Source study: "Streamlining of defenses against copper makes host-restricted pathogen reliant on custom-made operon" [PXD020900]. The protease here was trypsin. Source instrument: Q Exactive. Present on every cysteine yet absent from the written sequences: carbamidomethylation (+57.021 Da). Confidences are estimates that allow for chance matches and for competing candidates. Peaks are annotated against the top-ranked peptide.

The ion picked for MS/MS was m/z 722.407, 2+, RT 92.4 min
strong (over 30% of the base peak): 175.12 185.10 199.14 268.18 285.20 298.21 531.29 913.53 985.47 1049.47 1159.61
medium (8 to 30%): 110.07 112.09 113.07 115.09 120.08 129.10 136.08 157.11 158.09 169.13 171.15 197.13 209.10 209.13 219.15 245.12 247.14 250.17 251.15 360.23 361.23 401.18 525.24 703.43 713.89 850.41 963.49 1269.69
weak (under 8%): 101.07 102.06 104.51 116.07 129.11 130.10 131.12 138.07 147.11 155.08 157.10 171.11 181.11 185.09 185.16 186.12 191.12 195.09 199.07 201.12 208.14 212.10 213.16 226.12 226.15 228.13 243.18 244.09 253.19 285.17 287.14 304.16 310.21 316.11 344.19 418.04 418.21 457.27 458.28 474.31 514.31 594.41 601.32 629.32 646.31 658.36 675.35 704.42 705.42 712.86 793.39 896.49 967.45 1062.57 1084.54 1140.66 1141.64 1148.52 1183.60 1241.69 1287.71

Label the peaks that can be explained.
102.06 = immonium E, 112.09 = immonium R-NH3, 120.08 = immonium F, 157.11 = y1-H2O, 158.09 = y1-NH3, 169.13 = internal PV-CO, 171.11 = internal IG, 175.12 = y1, 185.16 = internal VI-CO, 197.13 = internal PV, 213.16 = internal VI, 228.13 = internal IN, 244.09 = internal NE, 268.18 = b2-NH3, 285.20 = b2, 287.14 = y2-NH3, 304.16 = y2, 310.21 = internal PVI, 401.18 = y3-NH3, 418.21 = y3, 457.27 = b8++, 531.29 = y4, 594.41 = b5, 646.31 = y5, 658.36 = y11++, 713.89 = p-NH3++, 793.39 = y6, 850.41 = y7, 896.49 = b8-NH3, 913.53 = b8, 963.49 = y8, 1062.57 = y9, 1140.66 = b10, 1159.61 = y10, 1269.69 = b11

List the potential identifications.
KRPVIGFDINER (0.99)

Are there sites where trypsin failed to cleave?
1, C-terminal to K1.

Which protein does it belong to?
Nucleotide sugar dehydrogenase (L490_2740, A0ABR4RJ97), residues 32 to 43; number of other genes with the same peptide: 1.

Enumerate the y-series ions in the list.
y1, y2, y3, y4, y5, y6, y7, y8, y9, y10 and y11.